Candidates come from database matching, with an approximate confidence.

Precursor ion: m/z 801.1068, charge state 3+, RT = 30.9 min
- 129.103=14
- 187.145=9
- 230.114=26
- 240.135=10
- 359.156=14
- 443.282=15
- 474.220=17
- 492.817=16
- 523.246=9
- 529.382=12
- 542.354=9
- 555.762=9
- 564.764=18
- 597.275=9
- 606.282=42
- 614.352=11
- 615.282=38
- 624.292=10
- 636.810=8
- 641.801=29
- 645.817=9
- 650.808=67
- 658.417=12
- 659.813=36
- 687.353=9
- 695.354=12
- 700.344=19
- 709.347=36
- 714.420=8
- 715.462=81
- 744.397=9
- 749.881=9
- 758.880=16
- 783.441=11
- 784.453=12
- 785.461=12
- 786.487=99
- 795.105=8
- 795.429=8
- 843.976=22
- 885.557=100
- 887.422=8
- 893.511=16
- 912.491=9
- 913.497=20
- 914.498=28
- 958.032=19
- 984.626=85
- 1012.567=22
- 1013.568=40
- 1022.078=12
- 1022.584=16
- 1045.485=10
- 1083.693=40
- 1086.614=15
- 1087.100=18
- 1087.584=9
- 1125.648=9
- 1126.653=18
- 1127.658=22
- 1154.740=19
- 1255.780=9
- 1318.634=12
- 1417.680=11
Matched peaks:
y4: 529.382
y7 +AGE: 786.487
y8 +V: 885.557
y8^2: 443.282
y9 +V: 984.626
y9^2: 492.817
y10 +V: 1083.693
y10^2: 542.354
y11 +A: 1154.740
y12 +T: 1255.780
y17^2: 843.976
y18^2 +V: 893.511
y19^2 +E: 958.032
y20^2 +K: 1022.078
b2 +TQ: 230.114
b3 +E: 359.156
b8: 887.422
b10 +GT: 1045.485
b10^2: 523.246
b12^2 +TT: 624.292
b13^2 +A: 659.813
b14 +V: 1417.680
b14^2: 709.347
b15^2 +V: 758.880
y1-H2O: 129.103
y20-NH3^2: 1013.568
b11-H2O^2: 564.764
b12-H2O^2: 615.282
b13-H2O^2: 650.808
b14-H2O^2: 700.344
b15-H2O^2: 749.881
precursor-H2O^3: 795.105
precursor-NH3^3: 795.429
y20^2 13C: 1022.584
Top candidate: TQEKEVGDGTTTAVVVAGELLRK 0.99
PTMs: none
Explained intensity: 64%
Bond coverage: 14 of 22
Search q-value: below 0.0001
Measured neutral mass: 2400.299 Da
Residues the ladder does not order: T1-Q2, G7-D8, G9-T10, A17-E19, L20-K23

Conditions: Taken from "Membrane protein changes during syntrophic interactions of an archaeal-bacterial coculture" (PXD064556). Organisms in this study: Nitratidesulfovibrio vulgaris str. Hildenborough and Methanococcus maripaludis S2. Sample conditions: material: whole cells; medium: CCMA medium, anaerobic, 37 °C; time: stationary phase. The protease here was trypsin. Recorded with HCD fragmentation (instrument: Orbitrap Exploris 480).